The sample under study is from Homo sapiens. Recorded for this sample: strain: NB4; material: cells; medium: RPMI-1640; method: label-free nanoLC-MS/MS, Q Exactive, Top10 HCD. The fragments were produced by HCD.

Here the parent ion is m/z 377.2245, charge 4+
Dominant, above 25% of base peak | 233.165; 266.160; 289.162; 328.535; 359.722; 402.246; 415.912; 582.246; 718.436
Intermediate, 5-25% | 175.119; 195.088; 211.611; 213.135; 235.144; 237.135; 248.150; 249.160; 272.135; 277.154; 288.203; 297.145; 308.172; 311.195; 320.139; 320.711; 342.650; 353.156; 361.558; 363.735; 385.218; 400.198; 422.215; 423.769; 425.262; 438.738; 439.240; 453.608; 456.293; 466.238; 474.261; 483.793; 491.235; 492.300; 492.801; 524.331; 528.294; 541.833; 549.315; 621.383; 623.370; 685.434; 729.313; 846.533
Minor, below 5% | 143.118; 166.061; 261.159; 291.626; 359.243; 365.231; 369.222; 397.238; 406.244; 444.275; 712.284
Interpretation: FIYVHKPPVHIR
Reliability: near certain
Molecular formula: C74H112N20O14 | Theoretical neutral mass: 1504.8667 Da | Explained intensity: 53% | Bond coverage: 11 of 11 | Measured neutral mass: 1504.869 Da | Stretches of unproven order: none
Peak labels:
175.119	y(1)+
213.135	y(3)++
233.165	a(2)+
237.135	internal VH
249.160	internal IY-CO
261.159	b(2)+
266.160	internal HK
277.154	internal IY
288.203	y(2)+
311.195	y(5)++
328.535	y(8)+++
359.722	y(6)++
361.558	y(9)+++
365.231	internal VHK
400.198	internal YVH
415.912	y(10)+++
423.769	y(7)++
425.262	y(3)+
453.608	y(11)+++
492.300	y(8)++
492.801	y(8)++ iso1
524.331	y(4)+
528.294	internal YVHK
541.833	y(9)++
621.383	y(5)+
623.370	y(10)++
718.436	y(6)+
846.533	y(7)+